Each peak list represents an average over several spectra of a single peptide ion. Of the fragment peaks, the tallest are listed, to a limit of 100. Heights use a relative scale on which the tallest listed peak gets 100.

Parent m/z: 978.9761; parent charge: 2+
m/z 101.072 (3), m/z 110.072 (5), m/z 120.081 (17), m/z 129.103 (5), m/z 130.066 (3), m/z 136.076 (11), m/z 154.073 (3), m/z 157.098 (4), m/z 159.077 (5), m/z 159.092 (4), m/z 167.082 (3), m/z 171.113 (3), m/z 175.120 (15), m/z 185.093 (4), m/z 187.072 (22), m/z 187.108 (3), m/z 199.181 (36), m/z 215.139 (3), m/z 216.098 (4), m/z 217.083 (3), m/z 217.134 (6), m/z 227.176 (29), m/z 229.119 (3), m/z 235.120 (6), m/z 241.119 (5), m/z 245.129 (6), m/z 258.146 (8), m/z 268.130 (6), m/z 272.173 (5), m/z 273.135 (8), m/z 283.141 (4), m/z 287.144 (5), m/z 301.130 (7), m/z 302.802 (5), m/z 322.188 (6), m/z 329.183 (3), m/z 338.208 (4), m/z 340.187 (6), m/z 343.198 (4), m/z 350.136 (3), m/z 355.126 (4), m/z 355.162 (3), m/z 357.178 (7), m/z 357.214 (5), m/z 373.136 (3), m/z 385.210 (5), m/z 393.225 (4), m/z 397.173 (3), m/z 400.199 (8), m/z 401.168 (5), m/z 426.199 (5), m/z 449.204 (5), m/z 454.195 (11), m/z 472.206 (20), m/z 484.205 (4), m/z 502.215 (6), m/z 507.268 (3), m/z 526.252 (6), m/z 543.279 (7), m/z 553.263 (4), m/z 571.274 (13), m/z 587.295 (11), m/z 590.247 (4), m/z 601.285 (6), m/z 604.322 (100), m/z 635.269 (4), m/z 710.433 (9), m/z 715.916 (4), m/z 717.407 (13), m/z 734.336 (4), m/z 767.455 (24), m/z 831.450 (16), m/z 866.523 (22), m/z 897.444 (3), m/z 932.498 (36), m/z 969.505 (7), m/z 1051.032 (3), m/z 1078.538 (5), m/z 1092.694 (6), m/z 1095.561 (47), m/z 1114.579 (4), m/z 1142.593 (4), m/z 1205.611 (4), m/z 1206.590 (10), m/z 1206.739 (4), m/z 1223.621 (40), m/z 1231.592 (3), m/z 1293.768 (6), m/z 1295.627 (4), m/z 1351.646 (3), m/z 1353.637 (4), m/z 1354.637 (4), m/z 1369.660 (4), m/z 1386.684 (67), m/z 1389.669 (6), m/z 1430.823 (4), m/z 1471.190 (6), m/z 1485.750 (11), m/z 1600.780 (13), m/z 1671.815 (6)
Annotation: 175.120 -> y1 | 322.188 -> y2 | 393.225 -> y3 | 507.268 -> y4 | 604.322 -> y5 | 717.407 -> y6 | 831.450 -> y7 | 932.498 -> y8 | 1095.561 -> y9 | 1223.621 -> y10 | 1386.684 -> y11 | 1485.750 -> y12 | 1600.780 -> y13 | 1671.815 -> y14 | 187.072 -> b2 | 357.178 -> b4 | 472.206 -> b5 | 571.274 -> b6 | 734.336 -> b7 | 1353.637 -> b12 | 587.295 -> y5-NH3 | 1078.538 -> y9-NH3 | 1205.611 -> y10-H2O | 1206.590 -> y10-NH3 | 1369.660 -> y11-NH3 | 268.130 -> b3-H2O | 454.195 -> b5-H2O | 553.263 -> b6-H2O | 159.077 -> a2 | 258.146 -> a3 | 329.183 -> a4 | 543.279 -> a6 | 171.113 -> internal VA | 216.098 -> internal TN | 229.119 -> internal EV | 283.141 -> internal PNA | 385.210 -> internal VADV | 449.204 -> internal ADVY | 101.072 -> imm. Q | 120.081 -> imm. F | 136.076 -> imm. Y | 1354.637 -> b12 isotope
Candidate: GEVADVYQYTNIPNAFR (0.99)
Calculated mass: 1955.9377 Da
Stretches of unproven order: G1-E2

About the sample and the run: The sample was sourced from Escherichia coli. Fragmented using HCD.